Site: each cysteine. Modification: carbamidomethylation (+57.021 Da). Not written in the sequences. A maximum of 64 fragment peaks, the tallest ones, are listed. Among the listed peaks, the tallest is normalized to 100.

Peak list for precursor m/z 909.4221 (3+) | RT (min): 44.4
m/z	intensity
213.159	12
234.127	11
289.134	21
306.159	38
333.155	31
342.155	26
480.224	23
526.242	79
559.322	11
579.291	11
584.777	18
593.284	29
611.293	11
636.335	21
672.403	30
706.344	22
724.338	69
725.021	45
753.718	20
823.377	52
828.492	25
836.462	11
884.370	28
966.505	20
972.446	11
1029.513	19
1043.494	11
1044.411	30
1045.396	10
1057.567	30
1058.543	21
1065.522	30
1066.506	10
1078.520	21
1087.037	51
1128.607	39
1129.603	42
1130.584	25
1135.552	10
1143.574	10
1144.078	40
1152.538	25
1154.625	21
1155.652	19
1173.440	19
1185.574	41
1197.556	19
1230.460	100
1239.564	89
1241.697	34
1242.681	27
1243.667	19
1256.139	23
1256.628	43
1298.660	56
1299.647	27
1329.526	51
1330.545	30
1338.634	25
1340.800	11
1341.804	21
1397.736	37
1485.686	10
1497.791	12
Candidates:
* WFESSGIHVAALVVGECCPTPSHW (90%)
Modified residues: only the fixed ones; Elemental formula: C123H176N32O35S2; Monoisotopic mass: 2725.2417 Da; Intensity explained: 35%; Cleavages seen: 11 of 23; Observed mass: 2725.244 Da; Order not shown by the fragments: W1-V9, P19-T20, P21-S22, H23-W24
Ion assignments: {"342.155": "y2", "526.242": "y4", "724.338": "y6", "884.370": "y7", "1044.411": "y8", "1173.440": "y9", "1230.460": "y10", "1329.526": "y11", "1043.494": "b9", "1185.574": "b11", "593.284": "b11++", "1298.660": "b12", "1397.736": "b13", "706.344": "y6-H2O", "306.159": "a2"}

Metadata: Material from Homo sapiens was analysed. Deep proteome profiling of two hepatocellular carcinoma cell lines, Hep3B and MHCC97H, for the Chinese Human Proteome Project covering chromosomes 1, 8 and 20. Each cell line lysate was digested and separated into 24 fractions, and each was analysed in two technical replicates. Experimental condition: run type: fraction series; strain: MHCC97H; material: cells; health: hepatocellular carcinoma; method: Q Exactive, data-dependent LC-MS/MS; fraction: fraction 16. Acquired with HCD fragmentation.